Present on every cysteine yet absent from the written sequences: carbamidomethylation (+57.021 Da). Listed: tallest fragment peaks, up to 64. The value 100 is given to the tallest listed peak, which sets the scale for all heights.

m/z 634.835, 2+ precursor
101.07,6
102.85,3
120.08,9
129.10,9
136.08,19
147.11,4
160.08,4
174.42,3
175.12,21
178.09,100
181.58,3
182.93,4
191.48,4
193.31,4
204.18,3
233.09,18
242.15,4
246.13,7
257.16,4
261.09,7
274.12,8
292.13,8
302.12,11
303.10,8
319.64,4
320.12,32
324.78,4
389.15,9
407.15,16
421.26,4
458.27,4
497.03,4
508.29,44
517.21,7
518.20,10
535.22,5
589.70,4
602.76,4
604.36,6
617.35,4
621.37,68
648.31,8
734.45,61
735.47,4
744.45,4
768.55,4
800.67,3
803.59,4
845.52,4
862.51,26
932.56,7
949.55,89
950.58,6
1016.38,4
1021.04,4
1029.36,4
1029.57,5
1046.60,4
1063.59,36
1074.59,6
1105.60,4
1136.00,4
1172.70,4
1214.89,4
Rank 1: [+42.0106]-YNSQLLSFVR
How sure: 0.99
Not ruled out: none in contention
Modified residues: acetylation on the N-terminus
Theoretical neutral mass: 1267.6561 Da
Protein: Transferrin receptor protein 1 (TFRC, P02786)
Location: 614-623
Fragment assignments: imm Q (101.07), imm F (120.08), imm Y (136.08), y1 (175.12), a1 (178.09), y2-NH3 (257.16), a2 (292.13), b2-H2O (302.12), b2-NH3 (303.10), b2 (320.12), b3 (407.15), y3 (421.26), y4 (508.29), y5 (621.37), y6 (734.45), y7 (862.51), y8 (949.55), y9 (1063.59)

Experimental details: Material from Homo sapiens was analysed. The peptides come from proteins digested with trypsin. The technique used to fragment the peptides was HCD.